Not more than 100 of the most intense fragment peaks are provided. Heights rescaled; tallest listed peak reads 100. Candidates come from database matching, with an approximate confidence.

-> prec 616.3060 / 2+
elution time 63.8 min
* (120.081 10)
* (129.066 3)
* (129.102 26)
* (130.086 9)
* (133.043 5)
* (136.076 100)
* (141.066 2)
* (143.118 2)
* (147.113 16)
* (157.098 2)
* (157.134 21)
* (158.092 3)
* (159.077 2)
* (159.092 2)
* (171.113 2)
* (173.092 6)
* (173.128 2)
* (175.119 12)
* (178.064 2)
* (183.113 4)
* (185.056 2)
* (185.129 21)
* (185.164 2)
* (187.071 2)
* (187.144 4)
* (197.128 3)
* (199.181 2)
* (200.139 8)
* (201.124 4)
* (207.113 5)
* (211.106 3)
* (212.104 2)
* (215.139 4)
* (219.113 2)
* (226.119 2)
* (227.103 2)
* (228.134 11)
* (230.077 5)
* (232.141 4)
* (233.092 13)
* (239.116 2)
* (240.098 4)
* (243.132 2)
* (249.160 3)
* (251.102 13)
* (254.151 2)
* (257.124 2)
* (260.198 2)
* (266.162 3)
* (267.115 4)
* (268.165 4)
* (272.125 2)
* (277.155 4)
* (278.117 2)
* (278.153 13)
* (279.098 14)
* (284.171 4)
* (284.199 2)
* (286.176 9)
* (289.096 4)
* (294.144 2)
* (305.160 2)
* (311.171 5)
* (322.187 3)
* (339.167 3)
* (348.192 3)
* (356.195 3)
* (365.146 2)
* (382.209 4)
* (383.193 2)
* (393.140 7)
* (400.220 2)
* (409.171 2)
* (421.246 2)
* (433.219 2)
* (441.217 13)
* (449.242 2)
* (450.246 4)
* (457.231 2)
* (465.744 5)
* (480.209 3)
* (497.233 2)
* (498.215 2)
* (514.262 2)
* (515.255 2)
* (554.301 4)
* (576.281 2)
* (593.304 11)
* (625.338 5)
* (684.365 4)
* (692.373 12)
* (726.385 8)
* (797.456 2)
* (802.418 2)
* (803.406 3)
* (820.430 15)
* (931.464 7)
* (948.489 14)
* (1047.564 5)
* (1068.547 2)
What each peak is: y1-H2O (129.102); y1-NH3 (130.086); imm(Y) (136.076); y1 (147.113); a2 (251.102); int LTA-H2O (268.165); y2 (278.153); b2 (279.098); int LTA (286.176); int ALY (348.192); a3 (365.146); b3 (393.140); int NLTA (400.220); y3 (441.217); int TALY (449.242); y4 (554.301); y5 (625.338); y6 (726.385); y9 (1068.547)
ID: YDNLTALYMK
Probability: 0.99
Molecular formula: C56H86N12O17S; Bond coverage: 9 of 9; Species: Treponema denticola

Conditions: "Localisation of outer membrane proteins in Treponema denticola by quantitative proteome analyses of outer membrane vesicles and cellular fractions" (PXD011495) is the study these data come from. Taxon: Treponema denticola ATCC 35405. Conditions of this sample: strain: ATCC 35405. Protein digestion was performed with trypsin. The spectra were recorded on Q Exactive.